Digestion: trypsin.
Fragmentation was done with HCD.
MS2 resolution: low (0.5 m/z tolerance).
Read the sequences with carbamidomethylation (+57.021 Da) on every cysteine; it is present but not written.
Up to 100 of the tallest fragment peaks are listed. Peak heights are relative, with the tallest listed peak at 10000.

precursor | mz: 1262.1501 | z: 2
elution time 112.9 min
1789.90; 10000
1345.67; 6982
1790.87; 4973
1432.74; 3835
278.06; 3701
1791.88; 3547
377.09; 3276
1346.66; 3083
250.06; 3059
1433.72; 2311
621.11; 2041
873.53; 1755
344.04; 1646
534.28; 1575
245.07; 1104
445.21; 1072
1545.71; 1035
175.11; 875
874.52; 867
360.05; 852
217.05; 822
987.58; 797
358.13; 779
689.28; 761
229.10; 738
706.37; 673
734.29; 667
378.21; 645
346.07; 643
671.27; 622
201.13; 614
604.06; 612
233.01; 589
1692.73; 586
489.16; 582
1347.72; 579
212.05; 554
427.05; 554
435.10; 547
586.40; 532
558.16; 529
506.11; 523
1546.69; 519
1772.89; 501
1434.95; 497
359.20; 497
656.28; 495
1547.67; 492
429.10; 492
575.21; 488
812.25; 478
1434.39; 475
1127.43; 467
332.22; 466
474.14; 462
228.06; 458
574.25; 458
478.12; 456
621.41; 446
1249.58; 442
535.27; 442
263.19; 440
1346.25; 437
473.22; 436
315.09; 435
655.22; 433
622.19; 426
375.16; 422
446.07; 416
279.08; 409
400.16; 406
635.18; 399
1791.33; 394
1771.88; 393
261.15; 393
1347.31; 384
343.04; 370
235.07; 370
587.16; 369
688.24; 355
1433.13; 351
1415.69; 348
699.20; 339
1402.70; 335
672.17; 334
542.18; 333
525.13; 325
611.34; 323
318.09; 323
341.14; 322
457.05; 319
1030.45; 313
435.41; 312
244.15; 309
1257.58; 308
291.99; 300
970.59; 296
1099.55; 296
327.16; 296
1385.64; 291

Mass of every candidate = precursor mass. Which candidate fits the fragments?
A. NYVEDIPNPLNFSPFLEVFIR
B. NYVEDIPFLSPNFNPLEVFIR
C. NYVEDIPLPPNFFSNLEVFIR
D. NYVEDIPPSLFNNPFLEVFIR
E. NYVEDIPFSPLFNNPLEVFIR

(B)

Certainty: very strong
Ions assigned: 175.11: y1; 435.10: y3; 534.28: y4; 873.53: y7; 987.58: y8; 1345.67: y11; 1432.74: y12; 1545.71: y13; 1789.90: y15; 278.06: b2; 377.09: b3; 506.11: b4; 621.11: b5; 734.29: b6; 1415.69: y12-NH3; 1771.88: y15-H2O; 1772.89: y15-NH3; 261.15: b2-NH3; 360.05: b3-NH3; 489.16: b4-NH3; 1257.58: b11-H2O; 250.06: a2; 478.12: a4; 706.37: a6; 378.21: b3 M+1; 535.27: y4 M+1; 874.52: y7 M+1; 1546.69: y13 M+1; 1790.87: y15 M+1